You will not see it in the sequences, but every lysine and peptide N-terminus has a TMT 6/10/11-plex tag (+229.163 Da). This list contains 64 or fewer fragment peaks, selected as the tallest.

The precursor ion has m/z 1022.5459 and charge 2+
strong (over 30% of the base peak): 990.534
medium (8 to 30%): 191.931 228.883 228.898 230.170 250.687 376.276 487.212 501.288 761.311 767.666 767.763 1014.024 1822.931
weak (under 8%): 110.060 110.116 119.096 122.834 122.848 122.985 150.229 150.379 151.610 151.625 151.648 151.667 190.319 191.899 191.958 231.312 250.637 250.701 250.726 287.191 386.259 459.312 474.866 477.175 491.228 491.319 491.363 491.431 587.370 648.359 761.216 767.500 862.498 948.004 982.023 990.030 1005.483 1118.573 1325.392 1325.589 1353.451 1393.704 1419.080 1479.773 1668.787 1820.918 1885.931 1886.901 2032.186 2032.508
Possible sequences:
  GVDFGEGNIFQQM[+15.9949]K | strong
PTMs: oxidation on M13; Elemental formula: C85[13C]8H144N20[15N]2O27S; Calculated monoisotopic mass: 2043.0501 Da; From protein: Energy-coupling factor transporter transmembrane protein EcfT (ecfT, A0AAP8IXV3); Organism: Lacticaseibacillus rhamnosus; Measured neutral mass: 2043.077 Da; Residues the ladder does not order: G5-N8, F10-Q11, Q12-M13
Peak labels: cleaved tag = 230.170, b1 = 287.191, y1 = 376.276, b2 = 386.259, y2-64 = 459.312, b3 = 501.288, y3-64 = 587.370, b4 = 648.359, y5-64 = 862.498, p-64^2 = 990.534, b8 = 1005.483, p-17^2 = 1014.024, b9 = 1118.573, b11 = 1393.704, y11-64 = 1479.773, b13 = 1668.787

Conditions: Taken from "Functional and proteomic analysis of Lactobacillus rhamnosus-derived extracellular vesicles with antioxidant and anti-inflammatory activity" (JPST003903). The sample material stems from Lacticaseibacillus rhamnosus. Sample conditions: strain: BS-Pro-8 (KCTC 15876BP); material: bacterial vesicles (extracellular vesicles and cell-derived vesicles, pooled); method: TMT 6-plex, nano-LC C18, Orbitrap Exploris 480; tmt channels: extracellular vesicles and cell-derived vesicles. The peptides result from digestion with trypsin. Fragmentation was carried out by HCD.